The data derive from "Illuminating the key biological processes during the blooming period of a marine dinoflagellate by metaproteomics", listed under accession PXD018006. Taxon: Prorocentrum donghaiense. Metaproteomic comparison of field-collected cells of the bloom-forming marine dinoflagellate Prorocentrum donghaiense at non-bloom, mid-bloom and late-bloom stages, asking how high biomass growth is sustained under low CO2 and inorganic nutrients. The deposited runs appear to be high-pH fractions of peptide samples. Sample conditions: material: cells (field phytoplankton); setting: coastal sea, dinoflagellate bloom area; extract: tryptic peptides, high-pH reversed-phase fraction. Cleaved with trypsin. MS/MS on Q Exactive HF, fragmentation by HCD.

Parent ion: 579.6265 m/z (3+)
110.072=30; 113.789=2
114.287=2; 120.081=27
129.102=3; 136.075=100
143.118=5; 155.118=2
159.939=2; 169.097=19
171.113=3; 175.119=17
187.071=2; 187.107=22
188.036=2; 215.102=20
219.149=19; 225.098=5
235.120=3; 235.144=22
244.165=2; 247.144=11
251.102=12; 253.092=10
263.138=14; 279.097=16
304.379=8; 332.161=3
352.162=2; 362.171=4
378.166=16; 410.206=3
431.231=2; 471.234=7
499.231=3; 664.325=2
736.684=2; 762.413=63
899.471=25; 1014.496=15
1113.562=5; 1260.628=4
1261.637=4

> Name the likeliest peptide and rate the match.
- VDYVFVDHPTFLER, 99%

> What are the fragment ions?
{"imm H": 110.072, "imm F": 120.081, "imm Y": 136.075, "y_1": 175.119, "a_2": 187.107, "b_2": 215.102, "int. VF-CO": 219.149, "int. DH-CO": 225.098, "int. HP": 235.120, "int. YV-CO": 235.144, "int. VF": 247.144, "int. DY-CO": 251.102, "int. DH": 253.092, "int. YV": 263.138, "int. DY": 279.097, "int. VDH": 352.162, "int. FVD": 362.171, "b_3": 378.166, "int. YVF": 410.206, "int. FVDH": 499.231, "y_6": 762.413, "y_7": 899.471, "y_8": 1014.496, "y_9": 1113.562, "y_10": 1260.628, "y_10 iso1": 1261.637}

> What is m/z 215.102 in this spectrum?
m/z: 215.102 | Ion: b_2 | Description: the first 2 residues (VD), charge 1+